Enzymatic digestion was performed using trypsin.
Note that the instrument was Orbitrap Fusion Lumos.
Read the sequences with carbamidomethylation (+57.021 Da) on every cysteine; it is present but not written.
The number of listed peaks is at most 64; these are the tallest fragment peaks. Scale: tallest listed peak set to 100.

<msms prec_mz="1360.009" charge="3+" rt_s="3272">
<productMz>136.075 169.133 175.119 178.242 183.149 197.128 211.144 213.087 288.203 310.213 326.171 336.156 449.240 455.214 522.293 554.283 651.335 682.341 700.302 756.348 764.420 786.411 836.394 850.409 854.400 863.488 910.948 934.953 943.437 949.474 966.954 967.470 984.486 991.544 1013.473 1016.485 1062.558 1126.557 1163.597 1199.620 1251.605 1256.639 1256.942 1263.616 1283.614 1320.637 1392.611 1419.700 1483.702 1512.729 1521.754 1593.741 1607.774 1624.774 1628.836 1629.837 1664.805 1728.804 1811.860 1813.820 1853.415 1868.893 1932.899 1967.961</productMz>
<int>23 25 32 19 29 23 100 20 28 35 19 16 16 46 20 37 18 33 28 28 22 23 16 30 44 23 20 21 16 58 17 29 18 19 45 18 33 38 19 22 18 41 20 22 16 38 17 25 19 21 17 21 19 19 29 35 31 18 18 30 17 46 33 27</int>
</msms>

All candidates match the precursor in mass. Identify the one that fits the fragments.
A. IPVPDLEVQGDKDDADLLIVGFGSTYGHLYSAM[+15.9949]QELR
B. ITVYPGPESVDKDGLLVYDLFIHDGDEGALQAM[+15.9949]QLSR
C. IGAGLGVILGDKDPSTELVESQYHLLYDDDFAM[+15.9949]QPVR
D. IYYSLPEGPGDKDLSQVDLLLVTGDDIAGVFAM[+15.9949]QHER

A, i.e. IPVPDLEVQGDKDDADLLIVGFGSTYGHLYSAM[+15.9949]QELR.

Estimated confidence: confident, 99%
What each peak is:
m/z 136.075: imm Y
m/z 169.133: internal PV-CO
m/z 175.119: y1
m/z 183.149: a2
m/z 197.128: internal PV
m/z 211.144: b2
m/z 213.087: internal PD
m/z 288.203: y2
m/z 310.213: b3
m/z 326.171: internal PDL
m/z 455.214: internal PDLE
m/z 522.293: b5
m/z 554.283: internal PDLEV
m/z 651.335: internal PVPDLE
m/z 682.341: internal PDLEVQ
m/z 764.420: b7
m/z 786.411: y7-CH4SO
m/z 836.394: y14++
m/z 850.409: y7
m/z 854.400: b16++
m/z 863.488: b8
m/z 910.948: b17++
m/z 934.953: y17-CH4SO++
m/z 949.474: y8-CH4SO
m/z 966.954: y17++
m/z 984.486: y18-CH4SO++
m/z 991.544: b9
m/z 1013.473: y8
m/z 1016.485: y18++
m/z 1062.558: y9-CH4SO
m/z 1126.557: y9
m/z 1163.597: b11
m/z 1199.620: y10-CH4SO
m/z 1256.639: y11-CH4SO
m/z 1256.942: y34+++
m/z 1263.616: y10
m/z 1320.637: y11
m/z 1419.700: y12-CH4SO
m/z 1483.702: y12
m/z 1521.754: b14
m/z 1607.774: y14-CH4SO
m/z 1664.805: y15-CH4SO
m/z 1728.804: y15
m/z 1868.893: y17-CH4SO
m/z 1932.899: y17
m/z 1967.961: y18-CH4SO